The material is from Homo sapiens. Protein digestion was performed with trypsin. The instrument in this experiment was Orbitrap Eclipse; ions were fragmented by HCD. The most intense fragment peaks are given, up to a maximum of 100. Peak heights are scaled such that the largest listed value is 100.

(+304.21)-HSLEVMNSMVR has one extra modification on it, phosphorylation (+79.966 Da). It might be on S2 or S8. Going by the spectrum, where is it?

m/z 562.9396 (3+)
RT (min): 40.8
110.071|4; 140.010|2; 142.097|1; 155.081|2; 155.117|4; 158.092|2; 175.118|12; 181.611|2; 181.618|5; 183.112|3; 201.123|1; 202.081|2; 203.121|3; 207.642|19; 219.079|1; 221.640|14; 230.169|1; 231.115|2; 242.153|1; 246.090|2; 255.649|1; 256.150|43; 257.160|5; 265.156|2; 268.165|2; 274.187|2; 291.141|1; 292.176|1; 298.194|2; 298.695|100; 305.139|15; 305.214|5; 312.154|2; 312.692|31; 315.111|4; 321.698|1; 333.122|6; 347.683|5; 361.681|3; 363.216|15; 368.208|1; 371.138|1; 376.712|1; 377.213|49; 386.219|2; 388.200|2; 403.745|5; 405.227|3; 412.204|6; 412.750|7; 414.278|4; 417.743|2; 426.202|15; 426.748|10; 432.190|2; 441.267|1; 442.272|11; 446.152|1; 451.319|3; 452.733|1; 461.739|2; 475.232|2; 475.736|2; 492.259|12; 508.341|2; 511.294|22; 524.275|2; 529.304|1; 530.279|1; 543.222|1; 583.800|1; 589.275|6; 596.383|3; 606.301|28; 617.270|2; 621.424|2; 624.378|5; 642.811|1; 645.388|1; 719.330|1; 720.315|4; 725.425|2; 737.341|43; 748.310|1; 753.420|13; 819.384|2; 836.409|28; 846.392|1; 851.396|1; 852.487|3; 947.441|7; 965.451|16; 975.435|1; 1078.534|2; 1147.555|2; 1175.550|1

S2, not S8, is consistent with y5 at 606.301, y6 at 737.341 and y7 at 836.409. The modification is assigned to S2: (+304.21)-HS(+79.97)LEVMNSMVR.

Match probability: 0.99
Ion assignments: 175.118 -> y1; 274.187 -> y2; 405.227 -> y3; 492.259 -> y4; 606.301 -> y5; 737.341 -> y6; 836.409 -> y7; 965.451 -> y8; 1078.534 -> y9; 442.272 -> b1; 221.640 -> b1²⁺; 305.139 -> b2²⁺; 361.681 -> b3²⁺; 851.396 -> b4; 426.202 -> b4²⁺; 475.736 -> b5²⁺; 158.092 -> y1-NH3; 257.160 -> y2-NH3; 388.200 -> y3-NH3; 475.232 -> y4-NH3; 589.275 -> y5-NH3; 719.330 -> y6-H2O; 720.315 -> y6-NH3; 819.384 -> y7-NH3; 947.441 -> y8-H2O; 1147.555 -> y10-H3PO4; 511.294 -> b2-H3PO4; 256.150 -> b2-H3PO4²⁺; 624.378 -> b3-H3PO4; 312.692 -> b3-H3PO4²⁺; 753.420 -> b4-H3PO4; 377.213 -> b4-H3PO4²⁺; 852.487 -> b5-H3PO4; 426.748 -> b5-H3PO4²⁺; 414.278 -> a1; 530.279 -> prec-H3PO4³⁺; 202.081 -> internal NS; 203.121 -> internal VM-CO; 219.079 -> internal SM; 231.115 -> internal VM; 246.090 -> internal MN; 315.111 -> internal MNS-H2O; 333.122 -> internal MNS; 432.190 -> internal VMNS; 110.071 -> H immonium; 305.214 -> tag ion